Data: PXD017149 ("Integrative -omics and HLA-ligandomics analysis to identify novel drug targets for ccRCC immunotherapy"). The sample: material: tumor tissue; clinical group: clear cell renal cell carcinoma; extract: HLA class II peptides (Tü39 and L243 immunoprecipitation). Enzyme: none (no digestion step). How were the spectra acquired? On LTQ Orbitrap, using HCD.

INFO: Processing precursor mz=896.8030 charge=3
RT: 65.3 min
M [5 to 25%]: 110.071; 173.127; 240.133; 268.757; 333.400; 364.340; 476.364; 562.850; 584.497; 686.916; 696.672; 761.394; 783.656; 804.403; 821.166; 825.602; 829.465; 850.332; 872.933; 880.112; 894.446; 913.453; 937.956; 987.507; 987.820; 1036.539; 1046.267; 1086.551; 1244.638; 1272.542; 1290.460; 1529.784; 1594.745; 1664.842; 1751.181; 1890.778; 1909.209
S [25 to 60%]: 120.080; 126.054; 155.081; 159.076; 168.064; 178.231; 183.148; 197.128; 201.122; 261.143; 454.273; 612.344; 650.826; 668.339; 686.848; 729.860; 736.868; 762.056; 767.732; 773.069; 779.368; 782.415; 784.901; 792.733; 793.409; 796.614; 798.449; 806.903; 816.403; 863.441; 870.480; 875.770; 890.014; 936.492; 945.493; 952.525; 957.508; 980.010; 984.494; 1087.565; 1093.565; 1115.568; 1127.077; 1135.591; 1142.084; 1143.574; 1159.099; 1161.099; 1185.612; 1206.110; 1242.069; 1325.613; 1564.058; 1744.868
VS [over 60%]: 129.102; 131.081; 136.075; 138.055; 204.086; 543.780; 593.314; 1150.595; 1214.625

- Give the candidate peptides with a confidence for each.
  SAPSLRPKDYEVDATLKSLNNQIE (confidence 99%)

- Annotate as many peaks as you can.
  - b22 2+, 1214.63
- b21 2+, 1150.60
- a2, 131.08
- imm(Y), 136.08
- b2, 159.08
- y2, 261.14
- b6, 612.34
- b20 2+, 1093.57
- b13 2+, 729.86
- b22-NH3 2+, 1206.11
- b15-H2O 2+, 806.90
- b18 2+, 980.01
- b16-H2O 2+, 863.44
- y8, 945.49
- b9, 952.53
- int(PSLR), 454.27
- b10, 1115.57
- b21-NH3 2+, 1142.08
- b17 2+, 936.49
- b19 2+, 1036.54
- b11, 1244.64

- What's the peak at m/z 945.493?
  m/z 945.493 is assigned as y8, that is, the last 8 residues (KSLNNQIE), charge 1+.

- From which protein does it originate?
  Collagen alpha-2(I) chain (COL1A2, P08123), residues 1124 to 1147.

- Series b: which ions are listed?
  b2, b6, b9, b10, b11, b13, b17, b18, b19, b20, b21 and b22.